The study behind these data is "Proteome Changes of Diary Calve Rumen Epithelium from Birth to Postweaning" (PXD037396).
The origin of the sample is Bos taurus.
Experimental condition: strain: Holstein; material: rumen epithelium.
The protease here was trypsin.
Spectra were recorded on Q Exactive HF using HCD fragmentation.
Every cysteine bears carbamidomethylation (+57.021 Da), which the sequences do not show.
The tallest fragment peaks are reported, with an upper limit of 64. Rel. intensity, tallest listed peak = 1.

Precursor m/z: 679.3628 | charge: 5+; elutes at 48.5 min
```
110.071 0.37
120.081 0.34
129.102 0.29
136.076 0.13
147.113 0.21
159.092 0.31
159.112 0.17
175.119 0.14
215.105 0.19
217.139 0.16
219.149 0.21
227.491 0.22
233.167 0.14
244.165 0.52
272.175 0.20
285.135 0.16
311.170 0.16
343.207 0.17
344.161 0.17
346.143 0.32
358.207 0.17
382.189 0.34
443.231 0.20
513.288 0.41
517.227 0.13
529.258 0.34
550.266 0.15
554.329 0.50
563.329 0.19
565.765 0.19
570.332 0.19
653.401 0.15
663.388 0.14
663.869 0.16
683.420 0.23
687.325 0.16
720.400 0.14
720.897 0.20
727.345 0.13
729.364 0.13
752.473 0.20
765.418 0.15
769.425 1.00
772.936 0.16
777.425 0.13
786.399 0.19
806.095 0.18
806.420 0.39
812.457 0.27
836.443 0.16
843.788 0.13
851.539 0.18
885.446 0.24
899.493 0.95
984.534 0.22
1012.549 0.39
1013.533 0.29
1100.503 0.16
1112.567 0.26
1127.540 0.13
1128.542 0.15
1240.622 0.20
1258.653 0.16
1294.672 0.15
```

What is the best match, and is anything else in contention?
#1 IMHFPTWVDLKGEDSVPDTVHHVVVPVNPK: fairly confident, 90%

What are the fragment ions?
110.071 is immonium H, 120.081 is immonium F, 129.102 is y1-H2O, 147.113 is y1, 159.092 is immonium W, 217.139 is a2, 244.165 is y2, 311.170 is internal PVN, 358.207 is y3, 382.189 is b3, 513.288 is y14+++, 529.258 is b4, 550.266 is internal PDTVH, 554.329 is y5, 563.329 is y10++, 653.401 is y6, 663.388 is y12++, 687.325 is internal PDTVHH, 720.897 is y13++, 752.473 is y7, 769.425 is y14++, 851.539 is y8, 1127.540 is b9, 1128.542 is b9 isotope, 1240.622 is b10

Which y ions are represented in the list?
y1, y2, y3, y5, y6, y7, y8, y10, y12, y13 and y14.

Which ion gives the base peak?
The peak at m/z 769.425 comes from y14++, that is, the last 14 residues (PDTVHHVVVPVNPK), charge 2+.

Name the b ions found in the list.
b3, b4, b9 and b10.

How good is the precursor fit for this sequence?
Referenced to the computed m/z of 679.3550, the error is +11.5 ppm.